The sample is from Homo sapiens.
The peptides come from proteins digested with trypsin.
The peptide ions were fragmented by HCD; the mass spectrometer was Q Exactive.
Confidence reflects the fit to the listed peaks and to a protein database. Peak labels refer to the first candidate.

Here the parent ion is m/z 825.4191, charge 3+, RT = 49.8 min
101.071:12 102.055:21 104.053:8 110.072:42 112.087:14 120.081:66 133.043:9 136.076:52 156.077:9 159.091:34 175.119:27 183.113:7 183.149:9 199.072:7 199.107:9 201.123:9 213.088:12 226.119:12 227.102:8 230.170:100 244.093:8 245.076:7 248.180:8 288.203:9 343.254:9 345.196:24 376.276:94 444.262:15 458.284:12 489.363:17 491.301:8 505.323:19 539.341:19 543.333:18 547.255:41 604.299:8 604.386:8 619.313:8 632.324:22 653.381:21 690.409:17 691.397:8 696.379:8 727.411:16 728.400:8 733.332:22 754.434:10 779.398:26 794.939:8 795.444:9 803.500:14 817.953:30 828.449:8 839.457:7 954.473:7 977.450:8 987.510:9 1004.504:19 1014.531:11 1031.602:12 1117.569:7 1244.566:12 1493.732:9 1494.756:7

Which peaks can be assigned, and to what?
175.119 → y1 +R
288.203 → y2 +L
727.411 → y7
828.449 → y8 +T
1014.531 → y10 +GE
1244.566 → y12 +DD
632.324 → b3 +[TMT6plex]-C[Carbamidomethyl]IE
779.398 → b4 +F
1004.504 → b7 +PAG
1117.569 → b8 +L
102.055 → imm E
112.087 → imm R-NH3
120.081 → imm F
133.043 → imm C(cam)
230.170 → cleaved tag

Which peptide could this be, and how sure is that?
[TMT6plex]-C[Carbamidomethyl]IEFPAGLIDDGETPEAAALR (prob. 98%)

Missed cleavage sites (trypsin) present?
Missed cleavages: none.

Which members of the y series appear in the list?
y1, y2, y7, y8, y10 and y12.

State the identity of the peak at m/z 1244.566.
The signal at m/z 1244.566 is annotated y12: the last 12 residues (DDGETPEAAALR), charge 1+.